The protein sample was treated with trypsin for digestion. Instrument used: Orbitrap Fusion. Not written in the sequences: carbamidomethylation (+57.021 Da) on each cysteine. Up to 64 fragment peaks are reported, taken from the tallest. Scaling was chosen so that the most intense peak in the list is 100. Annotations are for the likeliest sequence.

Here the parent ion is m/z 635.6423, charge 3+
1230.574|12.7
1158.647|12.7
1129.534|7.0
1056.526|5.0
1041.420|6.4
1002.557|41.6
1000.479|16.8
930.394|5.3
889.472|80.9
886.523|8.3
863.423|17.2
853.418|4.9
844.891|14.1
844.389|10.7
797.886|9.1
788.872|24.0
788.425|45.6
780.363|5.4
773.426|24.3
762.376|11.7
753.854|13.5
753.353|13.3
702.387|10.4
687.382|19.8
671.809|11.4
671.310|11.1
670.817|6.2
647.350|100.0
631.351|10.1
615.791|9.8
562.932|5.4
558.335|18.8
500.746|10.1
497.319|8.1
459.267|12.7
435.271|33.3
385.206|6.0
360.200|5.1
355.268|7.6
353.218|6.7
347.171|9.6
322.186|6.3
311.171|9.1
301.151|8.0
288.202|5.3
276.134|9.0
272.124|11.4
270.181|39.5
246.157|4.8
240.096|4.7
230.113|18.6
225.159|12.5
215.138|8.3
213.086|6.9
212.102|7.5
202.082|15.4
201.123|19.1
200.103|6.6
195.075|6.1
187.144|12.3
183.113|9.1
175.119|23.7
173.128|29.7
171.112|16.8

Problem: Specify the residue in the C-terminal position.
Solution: R, that is, arginine.

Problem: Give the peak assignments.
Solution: [(175.119, "y1"), (322.186, "y2"), (435.271, "y3"), (647.350, "y5"), (762.376, "y6"), (863.423, "y7"), (1000.479, "y8"), (500.746, "y8++"), (1129.534, "y9"), (1230.574, "y10"), (615.791, "y10++"), (753.353, "y12++"), (788.872, "y13++"), (201.123, "b2"), (670.817, "y11-H2O++"), (671.310, "y11-NH3++"), (780.363, "y13-NH3++"), (844.389, "y14-NH3++"), (183.113, "b2-H2O"), (311.171, "b3-H2O"), (173.128, "a2"), (301.151, "internal-TQA"), (347.171, "internal-QAF"), (671.809, "y11-NH3++ M+1"), (753.854, "y12++ M+1"), (844.891, "y14-NH3++ M+1")]

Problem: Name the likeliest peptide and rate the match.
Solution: VTQAFQTEHTDPDIFR (firm)
Likely co-fragmented peptide: IGVLTTEVVNAR/2 at m/z 636.37, with b2 171.112, y2 246.157, b3 270.181, y3 360.200, y4 459.267, y5 558.335, y6 687.382, y7 788.425, y8 889.472, y9 1002.557, y11 1158.647